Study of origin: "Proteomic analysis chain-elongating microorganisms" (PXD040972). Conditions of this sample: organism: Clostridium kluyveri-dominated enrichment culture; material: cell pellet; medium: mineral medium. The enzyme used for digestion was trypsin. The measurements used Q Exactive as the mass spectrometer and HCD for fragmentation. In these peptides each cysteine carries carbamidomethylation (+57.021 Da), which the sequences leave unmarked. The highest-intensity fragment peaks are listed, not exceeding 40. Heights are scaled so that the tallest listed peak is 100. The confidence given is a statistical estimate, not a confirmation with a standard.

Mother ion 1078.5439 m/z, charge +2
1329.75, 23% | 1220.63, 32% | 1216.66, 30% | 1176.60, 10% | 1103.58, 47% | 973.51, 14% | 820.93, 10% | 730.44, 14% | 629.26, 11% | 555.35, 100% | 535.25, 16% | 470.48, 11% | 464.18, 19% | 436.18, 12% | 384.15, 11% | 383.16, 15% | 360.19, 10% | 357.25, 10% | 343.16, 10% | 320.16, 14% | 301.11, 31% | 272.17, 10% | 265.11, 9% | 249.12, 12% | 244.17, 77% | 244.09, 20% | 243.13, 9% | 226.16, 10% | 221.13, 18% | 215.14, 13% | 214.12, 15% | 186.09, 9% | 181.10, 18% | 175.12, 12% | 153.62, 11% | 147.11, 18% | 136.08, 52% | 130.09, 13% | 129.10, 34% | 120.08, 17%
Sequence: VNEGYYTLITFNADPTLPK
Estimated confidence: highly likely
Alternatives: none found
Mods: none | Calculated mass: 2155.0837 Da | Explained intensity: 73% | Cleavages seen: 9 of 18 | Neutral mass: 2155.073 Da
Matched peaks:
555.35: y5
244.17: y2
136.08: immonium Y
1103.58: y10
129.10: y1-H2O
301.11: internal-NEG
1216.66: y11
1329.75: y12
244.09: internal-NE
464.18: internal-NEGY
221.13: internal-TF-CO
147.11: y1
120.08: immonium F
214.12: b2
383.16: b4-NH3
215.14: internal-TL
130.09: y1-NH3
249.12: internal-TF
384.15: internal-GYY
343.16: b3
357.25: y3
226.16: y2-H2O
186.09: internal-NA